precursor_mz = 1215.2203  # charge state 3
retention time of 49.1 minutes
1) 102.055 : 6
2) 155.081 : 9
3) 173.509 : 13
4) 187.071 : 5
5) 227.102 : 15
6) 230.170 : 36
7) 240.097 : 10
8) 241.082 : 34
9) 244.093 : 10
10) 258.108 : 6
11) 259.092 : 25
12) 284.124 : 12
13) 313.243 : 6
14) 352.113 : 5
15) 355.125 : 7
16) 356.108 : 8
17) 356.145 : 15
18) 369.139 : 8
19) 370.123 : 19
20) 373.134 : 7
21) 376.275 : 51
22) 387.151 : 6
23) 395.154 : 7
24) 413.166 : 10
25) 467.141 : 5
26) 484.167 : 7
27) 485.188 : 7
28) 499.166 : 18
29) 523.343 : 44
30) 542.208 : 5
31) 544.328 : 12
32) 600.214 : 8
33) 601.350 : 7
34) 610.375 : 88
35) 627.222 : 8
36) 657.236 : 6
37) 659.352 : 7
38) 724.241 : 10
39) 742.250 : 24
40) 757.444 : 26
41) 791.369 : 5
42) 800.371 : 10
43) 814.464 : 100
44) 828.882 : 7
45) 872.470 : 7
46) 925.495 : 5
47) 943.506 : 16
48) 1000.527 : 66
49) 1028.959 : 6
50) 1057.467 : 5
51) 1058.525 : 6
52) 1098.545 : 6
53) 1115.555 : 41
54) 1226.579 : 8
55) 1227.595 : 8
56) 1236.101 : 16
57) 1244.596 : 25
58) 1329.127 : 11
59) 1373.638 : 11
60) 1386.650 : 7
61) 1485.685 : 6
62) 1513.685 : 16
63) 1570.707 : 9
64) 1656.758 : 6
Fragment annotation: y1 376.275, y2 523.343, y3 610.375, y4 757.444, y5 814.464, y6 943.506, y7 1000.527, y8 1115.555, y9 1244.596, y10 1373.638, y12^2 800.371, y13 1656.758, y13^2 828.882, y17^2 1028.959, y18^2 1057.467, y19^2 1236.101, y21^2 1329.127, y22^2 1386.650, b2 258.108, b3 387.151, y6-H2O 925.495, y9-H2O 1226.579, y12-H2O^2 791.369, b2-H2O 240.097, b2-NH3 241.082, b3-H2O 369.139, b3-NH3 370.123, b4-NH3 499.166, b5-NH3 627.222, b6-NH3 742.250, b11-NH3 1513.685, b12-NH3 1570.707, int(GP) 155.081, int(GE) 187.071, int(PE) 227.102, int(QD) 244.093, int(EE) 259.092, int(EGP) 284.124, int(EQD-H2O) 355.125, int(PEE) 356.145, int(EQD) 373.134, int(EGPE) 413.166, int(PEEE) 485.188, int(GEK[TMT6plex]) 544.328, int(PEEED) 600.214, int(GEK[TMT6plex]G) 601.350, int(PEEEDG) 657.236, int(DGEK[TMT6plex]) 659.352, imm. E 102.055, cleaved tag 230.170
Best match: QEEEQDLDGEK[TMT6plex]GPSSEGPEEEDGEGFSFK[TMT6plex] [99%]
Modified residues: a TMT 6/10/11-plex tag on K11 and a TMT 6/10/11-plex tag on K29 | Formula: C148[13C]8H233N35[15N]2O63 | Theoretical neutral mass: 3642.6375 Da | Precursor error: +0.4 ppm | Share of listed intensity explained: 90% | Protein: Matrix-remodeling-associated protein 7 (MXRA7, P84157) | Residues: 114-142 | Organism: Homo sapiens | Precursor neutral mass: 3642.639 Da | Stretches of unproven order: Q1-E2, E4-L7, G9-E10, P13-E16, P18-E19

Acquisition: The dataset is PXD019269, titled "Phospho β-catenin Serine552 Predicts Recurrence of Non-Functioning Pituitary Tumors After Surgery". Organism: Homo sapiens. Recorded for this sample: material: pituitary tumour tissue; clinical group: non-functioning pituitary tumour; extract: TiO2 phosphopeptide enrichment; tmt channels: non-invasive/non-recurrent (126), invasive (127, 129), recurrent (130); fraction: bRPLC fraction 5. Protease used: trypsin. Tandem mass spectra were obtained on LTQ Orbitrap by means of HCD fragmentation.